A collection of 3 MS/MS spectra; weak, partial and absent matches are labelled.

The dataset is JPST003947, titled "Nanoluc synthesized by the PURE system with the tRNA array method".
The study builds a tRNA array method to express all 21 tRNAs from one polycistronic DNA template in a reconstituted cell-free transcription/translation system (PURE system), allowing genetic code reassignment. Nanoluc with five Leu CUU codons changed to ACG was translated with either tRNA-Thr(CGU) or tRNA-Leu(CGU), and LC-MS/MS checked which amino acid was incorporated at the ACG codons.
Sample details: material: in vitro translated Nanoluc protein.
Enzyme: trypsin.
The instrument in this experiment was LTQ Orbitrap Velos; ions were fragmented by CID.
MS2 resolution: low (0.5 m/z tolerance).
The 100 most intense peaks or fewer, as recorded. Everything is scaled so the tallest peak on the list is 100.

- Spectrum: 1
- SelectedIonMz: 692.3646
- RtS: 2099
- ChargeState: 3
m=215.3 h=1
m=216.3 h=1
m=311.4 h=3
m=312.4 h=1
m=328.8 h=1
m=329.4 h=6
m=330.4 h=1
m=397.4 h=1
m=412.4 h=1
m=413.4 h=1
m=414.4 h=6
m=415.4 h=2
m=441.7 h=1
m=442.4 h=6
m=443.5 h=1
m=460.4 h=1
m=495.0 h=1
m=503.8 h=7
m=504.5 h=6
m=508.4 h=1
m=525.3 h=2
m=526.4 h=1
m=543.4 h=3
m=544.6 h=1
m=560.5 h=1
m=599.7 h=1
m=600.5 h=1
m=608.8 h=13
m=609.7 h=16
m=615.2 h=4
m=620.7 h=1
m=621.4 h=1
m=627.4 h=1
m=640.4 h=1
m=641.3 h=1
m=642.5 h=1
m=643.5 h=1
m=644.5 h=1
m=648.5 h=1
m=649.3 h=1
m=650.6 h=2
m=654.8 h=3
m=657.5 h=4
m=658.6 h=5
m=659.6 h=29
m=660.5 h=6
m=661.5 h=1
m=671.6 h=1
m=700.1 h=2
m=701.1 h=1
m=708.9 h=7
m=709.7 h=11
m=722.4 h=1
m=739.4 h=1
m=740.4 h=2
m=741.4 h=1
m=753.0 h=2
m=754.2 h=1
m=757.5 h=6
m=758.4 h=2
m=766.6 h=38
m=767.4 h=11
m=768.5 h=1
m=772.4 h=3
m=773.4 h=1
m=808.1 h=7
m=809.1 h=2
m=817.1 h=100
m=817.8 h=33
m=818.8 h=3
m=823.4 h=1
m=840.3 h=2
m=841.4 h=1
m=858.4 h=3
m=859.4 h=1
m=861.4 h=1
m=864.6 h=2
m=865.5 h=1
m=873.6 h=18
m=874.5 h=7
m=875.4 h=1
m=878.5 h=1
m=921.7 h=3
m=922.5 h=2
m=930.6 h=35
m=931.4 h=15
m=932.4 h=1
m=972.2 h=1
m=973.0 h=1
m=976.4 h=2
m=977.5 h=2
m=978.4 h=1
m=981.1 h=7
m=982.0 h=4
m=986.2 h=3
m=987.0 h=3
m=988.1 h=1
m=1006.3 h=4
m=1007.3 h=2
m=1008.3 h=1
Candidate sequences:
1) ITNITDVTPIPHN[Deamidated]GCRPPK via the M+1 peak (very low)
Labelled peaks:
ion	m/z
b4+	442.4
b4+ isotope	443.5
y9++	503.8
b5-H2O+	525.3
b5+	543.4
y11++	608.8
y6+	657.5
b6+	658.6
y12++	659.6
b13++	709.7
y14++	766.6
y7+	772.4
y7+ isotope	773.4
y15++	817.1
y16++	873.6
y17++	930.6
y18++	981.1

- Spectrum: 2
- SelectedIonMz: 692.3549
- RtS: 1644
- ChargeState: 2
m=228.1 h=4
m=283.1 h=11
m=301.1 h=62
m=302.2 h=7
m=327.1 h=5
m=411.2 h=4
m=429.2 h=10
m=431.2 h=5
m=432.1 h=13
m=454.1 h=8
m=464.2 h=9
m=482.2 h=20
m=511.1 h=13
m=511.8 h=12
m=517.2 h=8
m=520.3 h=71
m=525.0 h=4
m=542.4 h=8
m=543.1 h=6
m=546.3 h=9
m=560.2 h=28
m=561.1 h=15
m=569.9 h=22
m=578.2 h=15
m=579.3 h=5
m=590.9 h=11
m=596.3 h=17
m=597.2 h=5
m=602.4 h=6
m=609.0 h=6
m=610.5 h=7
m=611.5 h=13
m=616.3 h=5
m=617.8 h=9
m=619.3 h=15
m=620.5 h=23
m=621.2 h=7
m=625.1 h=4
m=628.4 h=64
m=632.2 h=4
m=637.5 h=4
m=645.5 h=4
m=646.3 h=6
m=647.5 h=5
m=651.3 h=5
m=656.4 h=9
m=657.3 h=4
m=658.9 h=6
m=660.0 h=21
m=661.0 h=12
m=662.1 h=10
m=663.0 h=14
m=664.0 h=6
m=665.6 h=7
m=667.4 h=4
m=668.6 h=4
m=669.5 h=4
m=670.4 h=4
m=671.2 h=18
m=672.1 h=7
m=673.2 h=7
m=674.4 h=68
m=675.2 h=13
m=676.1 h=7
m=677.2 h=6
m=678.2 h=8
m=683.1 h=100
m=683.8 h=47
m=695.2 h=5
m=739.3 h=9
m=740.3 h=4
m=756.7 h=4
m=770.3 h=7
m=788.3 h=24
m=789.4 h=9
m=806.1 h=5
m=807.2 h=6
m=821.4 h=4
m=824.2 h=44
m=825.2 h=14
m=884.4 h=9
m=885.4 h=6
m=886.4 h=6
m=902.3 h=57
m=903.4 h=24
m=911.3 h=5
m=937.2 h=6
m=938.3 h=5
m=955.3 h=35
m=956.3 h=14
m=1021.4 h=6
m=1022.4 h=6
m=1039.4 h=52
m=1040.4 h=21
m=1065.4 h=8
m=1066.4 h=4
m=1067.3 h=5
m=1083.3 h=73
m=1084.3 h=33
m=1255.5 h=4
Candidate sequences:
1) GSTVHNVEMKPGK (very high)
Termini: one end was not made by the enzyme
Labelled peaks:
ion	m/z
b3-H2O+	228.1
y3-H2O+	283.1
y3+	301.1
b4-H2O+	327.1
y4-H2O+	411.2
y4+	429.2
a5+	454.1
b5-H2O+	464.2
b5+	482.2
y9++	520.3
y5+	560.2
y10++	569.9
b6-H2O+	578.2
b6-H2O+ isotope	579.3
b11++	590.9
b6+	596.3
b6+ isotope	597.2
b12++	619.3
y11++	620.5
y6-H2O+	671.2
b7-NH3+	678.2
p-H2O++	683.1
b7+	695.2
y7-H2O+	770.3
y7+	788.3
y7+ isotope	789.4
b8-NH3+	807.2
b8+	824.2
b8+ isotope	825.2
y8-H2O+	884.4
y8+	902.3
y8+ isotope	903.4
b9-H2O+	937.2
b9+	955.3
b9+ isotope	956.3
y9-H2O+	1021.4
y9+	1039.4
y9+ isotope	1040.4
b10-H2O+	1065.4
b10+	1083.3
b10+ isotope	1084.3

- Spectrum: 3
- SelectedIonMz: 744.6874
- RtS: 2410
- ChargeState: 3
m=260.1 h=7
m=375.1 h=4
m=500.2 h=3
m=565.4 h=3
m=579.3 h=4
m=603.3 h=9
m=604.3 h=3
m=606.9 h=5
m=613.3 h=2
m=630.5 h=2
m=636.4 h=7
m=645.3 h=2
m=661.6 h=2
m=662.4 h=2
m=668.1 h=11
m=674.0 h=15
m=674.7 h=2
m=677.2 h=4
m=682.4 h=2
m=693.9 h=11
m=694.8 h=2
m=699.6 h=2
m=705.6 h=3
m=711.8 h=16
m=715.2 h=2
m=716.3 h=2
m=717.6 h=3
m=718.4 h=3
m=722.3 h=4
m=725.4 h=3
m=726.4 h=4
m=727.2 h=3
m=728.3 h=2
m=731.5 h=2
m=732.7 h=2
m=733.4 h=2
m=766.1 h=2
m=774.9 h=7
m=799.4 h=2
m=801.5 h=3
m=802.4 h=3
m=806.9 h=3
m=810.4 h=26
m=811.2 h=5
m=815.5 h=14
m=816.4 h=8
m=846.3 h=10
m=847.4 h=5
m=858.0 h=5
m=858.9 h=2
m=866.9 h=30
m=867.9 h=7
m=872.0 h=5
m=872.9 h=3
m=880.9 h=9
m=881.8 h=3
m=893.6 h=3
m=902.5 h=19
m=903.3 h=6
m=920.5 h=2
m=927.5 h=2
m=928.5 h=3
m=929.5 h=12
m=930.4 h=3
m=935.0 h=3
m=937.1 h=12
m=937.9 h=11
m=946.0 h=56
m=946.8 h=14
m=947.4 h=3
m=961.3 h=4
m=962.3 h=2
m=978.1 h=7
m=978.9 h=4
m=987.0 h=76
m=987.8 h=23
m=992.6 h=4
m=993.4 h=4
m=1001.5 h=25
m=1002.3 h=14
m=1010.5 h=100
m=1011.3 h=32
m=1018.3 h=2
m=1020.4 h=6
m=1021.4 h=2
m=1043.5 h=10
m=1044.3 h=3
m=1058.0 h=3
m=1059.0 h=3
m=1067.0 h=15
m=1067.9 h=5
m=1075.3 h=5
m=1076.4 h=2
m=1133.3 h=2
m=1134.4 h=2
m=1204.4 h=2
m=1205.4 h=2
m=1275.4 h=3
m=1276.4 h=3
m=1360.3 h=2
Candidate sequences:
1) VLESAIANAEHNDGADIDDLK plus a sodium ion in place of a proton (+21.982 Da), site not determined (high)
Labelled peaks:
ion	m/z
y2+	260.1
y3+	375.1
b5+	500.2
b11++	579.3
y5+	603.3
y5+ isotope	604.3
y11++	606.9
b6+	613.3
b12++	636.4
y19-H2O+++	668.1
b13++	693.9
y20+++	711.8
y6+	718.4
b14++	722.3
y14++	774.9
y15++	810.4
b16++	815.5
y8+	846.3
y8+ isotope	847.4
y16++	866.9
b17++	872.0
y17++	902.5
b18++	929.5
y18-H2O++	937.1
y18++	946.0
b19++	987.0
y19-H2O++	1001.5
y19++	1010.5
b10+	1020.4
b10+ isotope	1021.4
b20++	1043.5
y20++	1067.0